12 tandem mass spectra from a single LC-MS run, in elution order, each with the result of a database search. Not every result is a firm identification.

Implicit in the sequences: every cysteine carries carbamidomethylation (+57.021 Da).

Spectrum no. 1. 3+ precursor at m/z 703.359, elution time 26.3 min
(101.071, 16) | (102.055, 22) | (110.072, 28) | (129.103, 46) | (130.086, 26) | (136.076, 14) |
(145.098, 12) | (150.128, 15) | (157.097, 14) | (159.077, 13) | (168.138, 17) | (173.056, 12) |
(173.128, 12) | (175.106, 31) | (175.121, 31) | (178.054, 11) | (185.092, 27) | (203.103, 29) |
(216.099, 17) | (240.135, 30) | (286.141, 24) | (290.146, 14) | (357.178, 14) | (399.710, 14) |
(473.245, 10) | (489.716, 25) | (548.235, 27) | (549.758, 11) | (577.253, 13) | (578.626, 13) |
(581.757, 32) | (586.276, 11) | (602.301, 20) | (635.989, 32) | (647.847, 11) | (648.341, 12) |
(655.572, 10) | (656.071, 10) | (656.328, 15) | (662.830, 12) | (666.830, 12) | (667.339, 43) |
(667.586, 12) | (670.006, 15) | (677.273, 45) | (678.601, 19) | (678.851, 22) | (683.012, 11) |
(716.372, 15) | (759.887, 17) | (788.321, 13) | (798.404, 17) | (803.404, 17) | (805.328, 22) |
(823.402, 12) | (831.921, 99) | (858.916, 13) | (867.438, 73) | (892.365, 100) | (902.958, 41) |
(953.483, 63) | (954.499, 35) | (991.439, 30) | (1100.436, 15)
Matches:
#1 TTTAAGSSHSRPGVPVEGSPGR, firm, 99%
Molecular formula: C86H142N30O32
Peaks accounted for: y17 2+ at 831.921 | y18 2+ at 867.438 | y20 2+ at 953.483 | int GV-CO at 129.103 | y19 2+ at 902.958 | y10 at 954.499 | y20 3+ at 635.989 | a2 at 175.106 | y1 at 175.121 | b2 at 203.103 | immonium H at 110.072 | b2-H2O at 185.092 | b3-H2O at 286.141 | immonium E at 102.055 | y16 2+ at 803.404 | int AGS at 216.099 | y8 at 798.404 | y15 2+ at 759.887 | y14 2+ at 716.372 | int GV at 157.097 | b4-H2O at 357.178 | y8 2+ at 399.710 | y18-NH3 2+ at 858.916 | y17-NH3 2+ at 823.402 | y13 2+ at 647.847 | y5 at 473.245

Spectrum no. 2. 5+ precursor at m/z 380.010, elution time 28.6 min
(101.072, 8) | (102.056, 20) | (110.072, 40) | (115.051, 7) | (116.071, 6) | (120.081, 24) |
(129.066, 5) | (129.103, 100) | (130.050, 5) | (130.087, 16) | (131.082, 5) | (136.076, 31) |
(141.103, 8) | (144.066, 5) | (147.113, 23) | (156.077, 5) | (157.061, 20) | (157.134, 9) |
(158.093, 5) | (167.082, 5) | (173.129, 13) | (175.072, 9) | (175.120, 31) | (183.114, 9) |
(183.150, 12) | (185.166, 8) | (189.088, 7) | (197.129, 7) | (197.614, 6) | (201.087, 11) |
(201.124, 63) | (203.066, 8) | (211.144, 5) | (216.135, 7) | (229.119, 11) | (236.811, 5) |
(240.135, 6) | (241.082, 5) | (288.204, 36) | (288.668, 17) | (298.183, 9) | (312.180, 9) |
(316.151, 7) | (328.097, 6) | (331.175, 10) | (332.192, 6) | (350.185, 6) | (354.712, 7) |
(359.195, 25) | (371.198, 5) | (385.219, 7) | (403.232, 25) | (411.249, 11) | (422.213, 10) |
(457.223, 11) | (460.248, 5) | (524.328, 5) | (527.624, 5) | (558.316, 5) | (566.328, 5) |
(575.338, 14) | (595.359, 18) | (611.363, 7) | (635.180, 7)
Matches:
#1 SDLDTSKPLSEKPITHK, good, 90%
Molecular formula: C82H138N22O29
Peaks accounted for: y1-H2O at 129.103 | immonium H at 110.072 | y1 at 147.113 | immonium E at 102.056 | y5 at 595.359 | y1-NH3 at 130.087 | y10 2+ at 575.338 | a2 at 175.072 | y5 2+ at 298.183 | b2 at 203.066 | b3 at 316.151 | y3 at 385.219 | y14 3+ at 527.624 | y10-H2O 2+ at 566.328

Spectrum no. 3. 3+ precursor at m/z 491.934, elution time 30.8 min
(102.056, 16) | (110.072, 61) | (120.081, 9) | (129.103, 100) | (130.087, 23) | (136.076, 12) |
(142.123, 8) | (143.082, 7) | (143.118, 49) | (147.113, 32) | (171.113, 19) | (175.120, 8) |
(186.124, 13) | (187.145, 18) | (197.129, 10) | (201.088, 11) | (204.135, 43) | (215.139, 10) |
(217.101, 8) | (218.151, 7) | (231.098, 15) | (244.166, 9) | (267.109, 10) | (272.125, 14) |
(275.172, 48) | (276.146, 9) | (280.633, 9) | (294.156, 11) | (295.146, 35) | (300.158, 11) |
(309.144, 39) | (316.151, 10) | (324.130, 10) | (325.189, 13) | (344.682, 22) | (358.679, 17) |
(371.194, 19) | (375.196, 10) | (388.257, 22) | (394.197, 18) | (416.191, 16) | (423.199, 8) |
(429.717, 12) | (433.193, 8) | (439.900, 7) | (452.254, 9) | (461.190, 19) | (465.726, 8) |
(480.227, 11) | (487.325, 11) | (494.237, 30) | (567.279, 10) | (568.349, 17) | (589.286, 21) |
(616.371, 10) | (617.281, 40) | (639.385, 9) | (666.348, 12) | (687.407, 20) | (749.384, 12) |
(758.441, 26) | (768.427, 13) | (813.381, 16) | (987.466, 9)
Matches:
#1 LSGSLDEEVGRRR, tentative, 60%
Peaks accounted for: immonium E at 102.056 | y3 at 487.325 | y3 2+ at 244.166 | b10 at 987.466 | y1 at 175.120

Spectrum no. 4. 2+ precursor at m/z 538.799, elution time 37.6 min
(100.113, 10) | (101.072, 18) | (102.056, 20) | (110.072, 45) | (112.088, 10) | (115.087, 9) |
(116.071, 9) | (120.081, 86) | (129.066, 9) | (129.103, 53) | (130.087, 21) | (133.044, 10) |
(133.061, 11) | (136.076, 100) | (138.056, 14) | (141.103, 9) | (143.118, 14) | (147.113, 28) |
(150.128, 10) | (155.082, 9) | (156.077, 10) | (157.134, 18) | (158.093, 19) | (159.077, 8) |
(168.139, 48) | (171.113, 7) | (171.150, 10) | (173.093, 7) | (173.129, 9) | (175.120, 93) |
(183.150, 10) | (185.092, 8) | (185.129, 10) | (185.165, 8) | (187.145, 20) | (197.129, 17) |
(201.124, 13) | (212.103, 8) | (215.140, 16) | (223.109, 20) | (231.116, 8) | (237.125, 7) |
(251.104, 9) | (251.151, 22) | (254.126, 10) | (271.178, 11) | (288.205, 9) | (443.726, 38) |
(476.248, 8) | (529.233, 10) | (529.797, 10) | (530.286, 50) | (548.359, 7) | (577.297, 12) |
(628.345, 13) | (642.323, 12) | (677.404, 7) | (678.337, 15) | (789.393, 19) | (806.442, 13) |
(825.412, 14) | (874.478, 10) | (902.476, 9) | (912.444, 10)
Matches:
#1 NREELFLR, firm, 99%
Molecular formula: C47H77N15O14
Peaks accounted for: y1 at 175.120 | immonium F at 120.081 | prec-NH3 2+ at 530.286 | immonium E at 102.056 | b6 at 789.393 | y1-NH3 at 158.093 | y6 at 806.442 | b5 at 642.323 | y2-NH3 at 271.178 | immonium R-NH3 at 112.088 | prec-H2O 2+ at 529.797 | b2-NH3 at 254.126 | a7 at 874.478 | b4 at 529.233 | b7 at 902.476 | y2 at 288.205 | y4 at 548.359 | y5 at 677.404

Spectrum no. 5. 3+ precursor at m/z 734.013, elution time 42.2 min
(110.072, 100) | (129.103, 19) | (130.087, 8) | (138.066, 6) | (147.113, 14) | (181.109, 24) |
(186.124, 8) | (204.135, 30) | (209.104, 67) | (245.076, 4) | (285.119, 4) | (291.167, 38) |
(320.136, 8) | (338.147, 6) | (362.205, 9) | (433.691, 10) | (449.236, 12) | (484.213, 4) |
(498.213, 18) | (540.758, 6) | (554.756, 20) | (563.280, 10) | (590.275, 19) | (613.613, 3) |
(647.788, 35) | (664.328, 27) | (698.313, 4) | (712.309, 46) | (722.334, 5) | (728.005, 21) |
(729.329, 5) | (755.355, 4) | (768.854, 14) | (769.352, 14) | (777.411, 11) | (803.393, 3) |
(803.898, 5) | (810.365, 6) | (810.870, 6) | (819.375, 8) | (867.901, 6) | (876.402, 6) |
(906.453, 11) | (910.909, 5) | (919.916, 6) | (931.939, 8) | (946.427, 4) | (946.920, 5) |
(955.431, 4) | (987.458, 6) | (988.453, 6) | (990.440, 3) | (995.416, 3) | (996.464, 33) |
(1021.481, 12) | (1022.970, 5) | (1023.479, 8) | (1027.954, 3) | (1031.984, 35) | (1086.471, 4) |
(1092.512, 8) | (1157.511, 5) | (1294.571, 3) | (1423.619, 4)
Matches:
#1 HAEQERDELADEITNSASGK, firm, 99%
Molecular formula: C88H142N28O38
Peaks accounted for: immonium H at 110.072 | b2 at 209.104 | b12 2+ at 712.309 | y3 at 291.167 | b11 2+ at 647.788 | y19 2+ at 1031.984 | y18 2+ at 996.464 | y2 at 204.135 | y7 at 664.328 | a2 at 181.109 | prec-H2O 3+ at 728.005 | b9 2+ at 554.756 | y1-H2O at 129.103 | b10 2+ at 590.275 | b8 2+ at 498.213 | b13 2+ 13C at 769.352 | y1 at 147.113 | b13 2+ at 768.854 | y10 at 1021.481 | y5 at 449.236 | y9 at 906.453 | y8 at 777.411 | y6 at 563.280 | b7 2+ at 433.691 | y4 at 362.205 | y1-NH3 at 130.087 | y17 2+ at 931.939 | y19-H2O 2+ 13C at 1023.479 | y11 at 1092.512 | b3-H2O at 320.136 | y2-H2O at 186.124 | b14 2+ at 819.375 | b15 2+ at 876.402 | b14-NH3 2+ at 810.870 | b3 at 338.147 | y18-H2O 2+ at 987.458 | b16 2+ at 919.916 | b14-H2O 2+ at 810.365 | b17-NH3 2+ at 946.920 | y19-H2O 2+ at 1022.970 | y15 2+ 13C at 803.898 | b16-H2O 2+ at 910.909 | int DE at 245.076 | b12 at 1423.619 | b17 2+ at 955.431 | b17-H2O 2+ at 946.427 | y15 2+ at 803.393 | b8 at 995.416 | b11 at 1294.571 | b18-NH3 2+ at 990.440

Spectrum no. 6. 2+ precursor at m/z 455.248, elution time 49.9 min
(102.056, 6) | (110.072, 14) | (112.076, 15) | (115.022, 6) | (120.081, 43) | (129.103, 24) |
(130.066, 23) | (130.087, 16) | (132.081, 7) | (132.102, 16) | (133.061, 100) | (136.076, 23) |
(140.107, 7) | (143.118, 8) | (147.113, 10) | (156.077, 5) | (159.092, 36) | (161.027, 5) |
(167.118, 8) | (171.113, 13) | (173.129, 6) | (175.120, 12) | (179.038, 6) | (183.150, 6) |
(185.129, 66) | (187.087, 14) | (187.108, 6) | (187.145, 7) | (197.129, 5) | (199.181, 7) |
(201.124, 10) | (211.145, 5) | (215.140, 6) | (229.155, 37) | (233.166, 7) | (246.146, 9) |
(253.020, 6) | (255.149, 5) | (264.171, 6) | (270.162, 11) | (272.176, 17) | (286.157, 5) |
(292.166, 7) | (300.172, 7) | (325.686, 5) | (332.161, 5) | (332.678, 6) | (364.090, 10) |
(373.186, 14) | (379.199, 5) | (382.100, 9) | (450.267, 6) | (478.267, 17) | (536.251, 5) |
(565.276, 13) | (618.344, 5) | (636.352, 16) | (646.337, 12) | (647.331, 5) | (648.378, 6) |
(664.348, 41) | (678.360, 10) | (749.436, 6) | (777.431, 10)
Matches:
#1 TFTKWIN, fair, 70%
Peaks accounted for: y1 at 133.061 | immonium F at 120.081 | b5 at 664.348 | immonium W at 159.092 | b4 at 478.267 | a5 at 636.352 | b5-H2O at 646.337 | b6 at 777.431 | y2 at 246.146 | a6 at 749.436 | b5 2+ at 332.678 | b3-H2O at 332.161

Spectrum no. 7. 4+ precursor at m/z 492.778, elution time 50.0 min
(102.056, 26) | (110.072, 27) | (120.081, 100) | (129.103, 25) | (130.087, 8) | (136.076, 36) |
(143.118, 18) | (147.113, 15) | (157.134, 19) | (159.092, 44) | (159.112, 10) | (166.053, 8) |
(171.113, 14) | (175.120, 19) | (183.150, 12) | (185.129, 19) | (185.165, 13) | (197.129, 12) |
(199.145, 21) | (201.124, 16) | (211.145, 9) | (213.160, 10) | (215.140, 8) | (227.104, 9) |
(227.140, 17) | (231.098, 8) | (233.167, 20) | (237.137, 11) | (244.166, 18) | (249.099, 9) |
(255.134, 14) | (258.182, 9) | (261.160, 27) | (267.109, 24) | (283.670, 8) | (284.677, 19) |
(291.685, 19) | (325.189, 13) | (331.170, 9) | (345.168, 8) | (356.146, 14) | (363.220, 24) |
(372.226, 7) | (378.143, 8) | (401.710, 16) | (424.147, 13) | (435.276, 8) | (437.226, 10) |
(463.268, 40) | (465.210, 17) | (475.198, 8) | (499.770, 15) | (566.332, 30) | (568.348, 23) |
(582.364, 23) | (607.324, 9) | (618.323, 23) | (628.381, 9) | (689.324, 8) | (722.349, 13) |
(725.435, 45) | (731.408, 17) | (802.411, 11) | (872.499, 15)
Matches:
#1 VAPEEHPILLTEAPLNPK, good, 90%
Molecular formula: C90H146N22O27
Peaks accounted for: immonium H at 110.072 | immonium E at 102.056 | y1-H2O at 129.103 | y5 at 568.348 | y5 2+ at 284.677 | y2 at 244.166 | a2 at 143.118 | y2-NH3 at 227.140 | y1 at 147.113 | b2 at 171.113 | b8 2+ at 437.226 | y1-NH3 at 130.087

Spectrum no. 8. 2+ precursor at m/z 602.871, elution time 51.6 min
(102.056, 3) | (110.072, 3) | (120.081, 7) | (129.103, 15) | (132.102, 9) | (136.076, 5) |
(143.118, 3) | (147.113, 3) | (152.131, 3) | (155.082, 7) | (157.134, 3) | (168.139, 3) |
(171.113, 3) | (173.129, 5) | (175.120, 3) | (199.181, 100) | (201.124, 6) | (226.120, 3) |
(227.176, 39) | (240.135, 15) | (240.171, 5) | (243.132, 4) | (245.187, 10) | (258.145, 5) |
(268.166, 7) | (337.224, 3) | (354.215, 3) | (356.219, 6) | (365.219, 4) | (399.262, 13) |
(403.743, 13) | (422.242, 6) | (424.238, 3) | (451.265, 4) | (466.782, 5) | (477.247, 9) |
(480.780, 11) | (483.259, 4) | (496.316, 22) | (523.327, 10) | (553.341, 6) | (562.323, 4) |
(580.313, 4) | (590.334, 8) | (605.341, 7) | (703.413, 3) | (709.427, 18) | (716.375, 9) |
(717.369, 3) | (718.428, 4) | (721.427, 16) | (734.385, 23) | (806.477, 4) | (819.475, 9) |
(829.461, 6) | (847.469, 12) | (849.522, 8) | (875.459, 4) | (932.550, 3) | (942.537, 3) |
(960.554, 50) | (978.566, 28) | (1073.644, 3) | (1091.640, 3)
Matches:
#1 LLEKFSLVQK, firm, 99%
Molecular formula: C57H97N13O15
Peaks accounted for: a2 at 199.181 | y8-H2O at 960.554 | b2 at 227.176 | y8 at 978.566 | y6 at 721.427 | y1-H2O at 129.103 | y8-H2O 2+ at 480.780 | y7 at 849.522 | immonium F at 120.081 | b3 at 356.219 | int SL at 201.124 | int SL-CO at 173.129 | y2-NH3 at 258.145 | int LE at 243.132 | y9-H2O at 1073.644 | y9 at 1091.640 | immonium E at 102.056 | y1 at 147.113 | y6-H2O at 703.413

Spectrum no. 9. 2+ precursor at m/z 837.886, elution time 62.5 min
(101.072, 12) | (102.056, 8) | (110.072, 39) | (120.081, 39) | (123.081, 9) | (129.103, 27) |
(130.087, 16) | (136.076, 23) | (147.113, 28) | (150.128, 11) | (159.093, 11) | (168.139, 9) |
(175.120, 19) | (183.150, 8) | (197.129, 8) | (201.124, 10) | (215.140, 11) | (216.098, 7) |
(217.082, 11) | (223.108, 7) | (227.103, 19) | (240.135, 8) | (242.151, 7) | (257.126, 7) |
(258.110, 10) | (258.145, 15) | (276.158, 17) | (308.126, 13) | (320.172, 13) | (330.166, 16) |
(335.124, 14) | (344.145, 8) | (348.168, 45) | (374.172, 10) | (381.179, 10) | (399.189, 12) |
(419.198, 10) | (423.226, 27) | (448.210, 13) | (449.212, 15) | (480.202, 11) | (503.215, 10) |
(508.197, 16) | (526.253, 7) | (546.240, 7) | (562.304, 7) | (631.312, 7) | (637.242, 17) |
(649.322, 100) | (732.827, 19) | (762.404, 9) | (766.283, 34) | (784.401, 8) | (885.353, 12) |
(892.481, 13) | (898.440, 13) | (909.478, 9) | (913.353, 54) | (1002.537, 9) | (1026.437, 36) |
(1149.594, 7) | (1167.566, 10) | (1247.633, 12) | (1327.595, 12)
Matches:
#1 [Gln->pyro-Glu]-QVHCEEFIPEFEK, firm, 99%
Molecular formula: C76H107N17O24S
Peaks accounted for: y5 at 649.322 | b7 at 913.353 | b3 at 348.168 | immonium F at 120.081 | immonium H at 110.072 | b8 at 1026.437 | b6 at 766.283 | y1 at 147.113 | y3 at 423.226 | y1-H2O at 129.103 | int PE at 227.103 | y11 2+ at 732.827 | y2 at 276.158 | b5 at 637.242 | y1-NH3 at 130.087 | b4 at 508.197 | y2-H2O at 258.145 | a3 at 320.172 | immonium Q at 101.072 | y10 at 1327.595 | a7 at 885.353 | a4 at 480.202 | int PEF at 374.172 | y9 at 1167.566 | int PEFE at 503.215 | y7 at 909.478 | y6 at 762.404 | immonium E at 102.056 | y5-H2O at 631.312

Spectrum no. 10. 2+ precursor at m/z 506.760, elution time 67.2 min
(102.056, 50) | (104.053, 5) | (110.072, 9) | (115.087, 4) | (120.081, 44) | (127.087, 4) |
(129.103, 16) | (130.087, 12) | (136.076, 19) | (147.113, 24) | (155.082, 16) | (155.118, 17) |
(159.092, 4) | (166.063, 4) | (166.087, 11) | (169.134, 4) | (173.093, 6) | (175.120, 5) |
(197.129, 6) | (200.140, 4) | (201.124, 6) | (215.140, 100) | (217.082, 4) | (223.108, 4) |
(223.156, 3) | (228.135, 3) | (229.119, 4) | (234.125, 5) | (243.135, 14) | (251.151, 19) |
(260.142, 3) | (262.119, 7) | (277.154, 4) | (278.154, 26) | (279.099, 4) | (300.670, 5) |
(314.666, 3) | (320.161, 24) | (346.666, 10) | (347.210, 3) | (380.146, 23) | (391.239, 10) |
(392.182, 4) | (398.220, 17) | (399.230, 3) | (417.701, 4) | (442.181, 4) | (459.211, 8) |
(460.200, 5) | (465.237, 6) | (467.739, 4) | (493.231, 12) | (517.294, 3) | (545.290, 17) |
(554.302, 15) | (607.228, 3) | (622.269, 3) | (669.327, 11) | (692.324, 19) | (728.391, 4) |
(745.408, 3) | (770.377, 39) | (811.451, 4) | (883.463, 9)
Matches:
#1 ELTDYLMK, firm, 99%
Molecular formula: C45H73N9O15S
Peaks accounted for: a2 at 215.140 | a1 at 102.056 | y6 at 770.377 | y2 at 278.154 | y1 at 147.113 | int TDY at 380.146 | immonium Y at 136.076 | y1-H2O at 129.103 | y4 at 554.302 | b2 at 243.135 | int LTDY at 493.231 | y1-NH3 at 130.087 | y5 at 669.327 | y3 at 391.239 | y7 at 883.463 | b4 at 459.211 | immonium M at 104.053 | int DYL at 392.182 | int YL at 277.154 | int DY at 279.099 | int TD at 217.082 | y2-H2O at 260.142 | b5 at 622.269

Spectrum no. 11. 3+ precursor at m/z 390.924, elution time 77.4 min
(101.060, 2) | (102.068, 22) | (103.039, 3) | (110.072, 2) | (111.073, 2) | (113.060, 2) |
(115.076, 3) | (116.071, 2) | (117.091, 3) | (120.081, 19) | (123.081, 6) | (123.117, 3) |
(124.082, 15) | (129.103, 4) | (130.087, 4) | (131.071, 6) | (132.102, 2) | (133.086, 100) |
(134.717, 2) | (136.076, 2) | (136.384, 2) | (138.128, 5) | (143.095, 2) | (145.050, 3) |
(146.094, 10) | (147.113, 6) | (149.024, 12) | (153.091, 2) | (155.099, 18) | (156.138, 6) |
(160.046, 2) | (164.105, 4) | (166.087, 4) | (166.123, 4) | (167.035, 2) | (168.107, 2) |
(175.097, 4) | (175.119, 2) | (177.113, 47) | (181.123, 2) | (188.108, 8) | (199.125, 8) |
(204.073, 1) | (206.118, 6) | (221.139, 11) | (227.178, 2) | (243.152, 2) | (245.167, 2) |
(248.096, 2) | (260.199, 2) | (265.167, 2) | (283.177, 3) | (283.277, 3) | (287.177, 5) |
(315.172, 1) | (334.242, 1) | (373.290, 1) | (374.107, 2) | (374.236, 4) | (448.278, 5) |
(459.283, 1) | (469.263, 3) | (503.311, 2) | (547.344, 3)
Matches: none found

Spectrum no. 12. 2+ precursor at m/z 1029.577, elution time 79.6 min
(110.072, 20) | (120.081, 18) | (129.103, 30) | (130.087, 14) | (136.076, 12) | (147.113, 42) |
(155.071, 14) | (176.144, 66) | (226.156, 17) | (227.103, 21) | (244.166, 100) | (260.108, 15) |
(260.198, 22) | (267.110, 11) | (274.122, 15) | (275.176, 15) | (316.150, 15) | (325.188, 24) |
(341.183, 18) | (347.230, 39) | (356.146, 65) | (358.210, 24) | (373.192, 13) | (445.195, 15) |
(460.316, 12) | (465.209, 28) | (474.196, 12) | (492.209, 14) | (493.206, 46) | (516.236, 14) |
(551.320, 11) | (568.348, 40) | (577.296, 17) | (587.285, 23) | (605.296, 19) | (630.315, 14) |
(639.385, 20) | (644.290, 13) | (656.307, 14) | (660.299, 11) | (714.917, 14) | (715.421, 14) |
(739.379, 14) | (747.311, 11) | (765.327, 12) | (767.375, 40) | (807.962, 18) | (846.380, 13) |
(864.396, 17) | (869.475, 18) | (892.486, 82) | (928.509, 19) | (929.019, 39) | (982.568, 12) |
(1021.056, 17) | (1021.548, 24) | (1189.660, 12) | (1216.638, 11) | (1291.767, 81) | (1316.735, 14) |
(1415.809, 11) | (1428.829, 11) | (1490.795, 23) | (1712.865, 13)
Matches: unidentified

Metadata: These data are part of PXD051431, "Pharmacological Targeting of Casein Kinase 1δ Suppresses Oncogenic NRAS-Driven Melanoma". Sample origin: Homo sapiens. The study asks how oncogenic NRAS Q61 mutants are stabilised in melanoma and identifies CK1δ and the deubiquitinase USP46 as regulators. Tandem affinity purification coupled to mass spectrometry was used to find interactors of FLAG-S-tagged NRAS Q61R and USP46, compared with an empty vector control, in melanoma cells. Proteins were subjected to digestion with trypsin. Which instrument and fragmentation? Q Exactive and HCD.